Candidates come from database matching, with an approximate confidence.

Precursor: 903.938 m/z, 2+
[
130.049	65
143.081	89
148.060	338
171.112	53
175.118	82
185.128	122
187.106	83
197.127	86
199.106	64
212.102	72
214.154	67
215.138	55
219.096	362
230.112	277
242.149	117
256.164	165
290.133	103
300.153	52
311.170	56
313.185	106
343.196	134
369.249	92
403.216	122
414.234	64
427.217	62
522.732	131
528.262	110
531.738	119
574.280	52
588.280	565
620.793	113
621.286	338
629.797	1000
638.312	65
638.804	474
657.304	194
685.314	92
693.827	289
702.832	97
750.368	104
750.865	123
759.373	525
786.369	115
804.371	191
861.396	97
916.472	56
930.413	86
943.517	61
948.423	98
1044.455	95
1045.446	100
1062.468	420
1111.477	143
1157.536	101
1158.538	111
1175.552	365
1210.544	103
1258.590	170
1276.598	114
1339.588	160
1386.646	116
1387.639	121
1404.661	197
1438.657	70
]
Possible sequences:
1. TPTLDEFGSNLTQLAAE, 0.95
Formula: C78H123N19O30; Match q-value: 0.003; Peptide ends: one end was not made by the enzyme
Assignments: 148.06 (y1); 219.10 (y2); 290.13 (y3); 403.22 (y4); 199.11 (b2); 300.15 (b3); 528.26 (b5); 657.30 (b6); 804.37 (b7); 861.40 (b8); 948.42 (b9); 1062.47 (b10); 1175.55 (b11); 1276.60 (b12); 1404.66 (b13); 130.05 (y1-H2O); 786.37 (b7-H2O); 930.41 (b9-H2O); 1044.46 (b10-H2O); 1045.45 (b10-NH3); 1157.54 (b11-H2O); 1258.59 (b12-H2O); 1386.65 (b13-H2O); 1387.64 (b13-NH3); 171.11 (a2); 256.16 (int(LAA)); 313.19 (int(QLA)); 343.20 (int(LTQ)); 414.23 (int(TQLA)); 427.22 (int(PTLD)); 1158.54 (b11-H2O M+1)

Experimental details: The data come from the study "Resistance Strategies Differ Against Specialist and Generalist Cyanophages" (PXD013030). Conditions of this sample: organism: Synechococcus; treatment: cyanophage infection. Protein digestion was performed with trypsin. How were the spectra acquired? On Q Exactive, using HCD.